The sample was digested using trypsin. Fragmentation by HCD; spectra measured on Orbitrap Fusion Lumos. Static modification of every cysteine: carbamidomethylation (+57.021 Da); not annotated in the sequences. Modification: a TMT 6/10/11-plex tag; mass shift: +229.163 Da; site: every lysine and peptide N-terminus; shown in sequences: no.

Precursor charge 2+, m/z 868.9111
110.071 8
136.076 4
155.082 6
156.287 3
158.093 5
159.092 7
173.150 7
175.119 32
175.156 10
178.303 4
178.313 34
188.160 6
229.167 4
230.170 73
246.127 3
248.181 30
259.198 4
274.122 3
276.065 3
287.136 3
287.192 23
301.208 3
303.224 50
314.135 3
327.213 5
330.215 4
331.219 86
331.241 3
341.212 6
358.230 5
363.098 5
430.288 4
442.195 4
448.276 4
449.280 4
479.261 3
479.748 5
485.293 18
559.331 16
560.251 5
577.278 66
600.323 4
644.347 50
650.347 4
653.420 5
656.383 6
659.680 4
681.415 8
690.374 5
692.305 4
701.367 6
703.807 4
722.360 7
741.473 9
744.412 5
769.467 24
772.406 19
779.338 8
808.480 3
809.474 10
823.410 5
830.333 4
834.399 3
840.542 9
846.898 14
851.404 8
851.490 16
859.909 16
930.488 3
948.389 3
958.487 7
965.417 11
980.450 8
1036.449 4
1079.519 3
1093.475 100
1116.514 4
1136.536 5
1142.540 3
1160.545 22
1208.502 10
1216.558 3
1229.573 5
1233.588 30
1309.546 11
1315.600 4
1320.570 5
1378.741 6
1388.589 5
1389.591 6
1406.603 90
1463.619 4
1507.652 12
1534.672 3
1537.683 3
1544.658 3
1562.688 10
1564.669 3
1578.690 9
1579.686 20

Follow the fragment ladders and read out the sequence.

Given a precursor m/z of 868.9111 and a charge of 2+, the neutral mass equals 1735.808 Da.

In the y series, reading runs from the C-terminus and begins at water plus a proton (19.018):
y1 175.119: +156.101 = R
y? 577.278: +402.159 = an unread stretch
y? 692.305: +115.027 = D
y? 779.338: +87.033 = S
y? 965.417: +186.079 = W
y? 1036.449: +71.032 = A
y? 1093.475: +57.026 = G
y? 1208.502: +115.027 = D
y? 1309.546: +101.044 = T
y? 1406.603: +97.057 = P
Interval from the last y ion to the full peptide (MH+): 330.21 = T with the terminal +229.16

b series, N-terminal end first, starting from the mass of a proton (1.007):
b1 331.219: +330.212 = T with the terminal +229.16
b? 644.347: +313.128 = an unread stretch
b? 701.367: +57.020 = G
b? 772.406: +71.039 = A
b? 958.487: +186.081 = W
b? 1160.545: +202.058 = possibly A + M, or D + S
b? 1320.570: +160.025 = C(+57.02)
MH+ less water exceeds the last b ion by 398.23, corresponding to an unread stretch

Given the precursor mass, the b ion at 1320.570 and the y ion at 175.119 break bonds that are 242.13 apart: possibly E + L/I

What the steps support is TPTDGAWSDC[242.13]R; they leave the rest open.

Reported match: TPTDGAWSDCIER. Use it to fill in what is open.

Gap 242.13 -> IE (242.127)
Whole peptide: calculated 1735.804 Da, measured 1735.808.

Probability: 99%
Assigned peaks: [(1093.475, "y9+"), (1406.603, "y12+"), (331.219, "b1+"), (230.170, "cleaved tag"), (577.278, "y4+"), (644.347, "b4+"), (303.224, "a1+"), (175.119, "y1+"), (1160.545, "b9+"), (772.406, "b6+"), (859.909, "precursor-H2O++"), (1309.546, "y11+"), (965.417, "y7+"), (1208.502, "y10+"), (779.338, "y6+"), (958.487, "b7+"), (159.092, "imm(W)"), (701.367, "b5+"), (1389.591, "y12-H2O+ 13C"), (744.412, "a6+"), (1388.589, "y12-H2O+"), (1320.570, "b10+"), (560.251, "y4-NH3+"), (158.093, "y1-NH3+"), (363.098, "int SDC"), (703.807, "y12++"), (692.305, "y5+"), (1036.449, "y8+"), (442.195, "int PTDGA"), (314.135, "int PTD"), (1142.540, "b9-H2O+"), (930.488, "a7+"), (287.136, "y2-NH3+"), (274.122, "int CI"), (246.127, "int CI-CO"), (276.065, "int DC"), (948.389, "y7-NH3+")]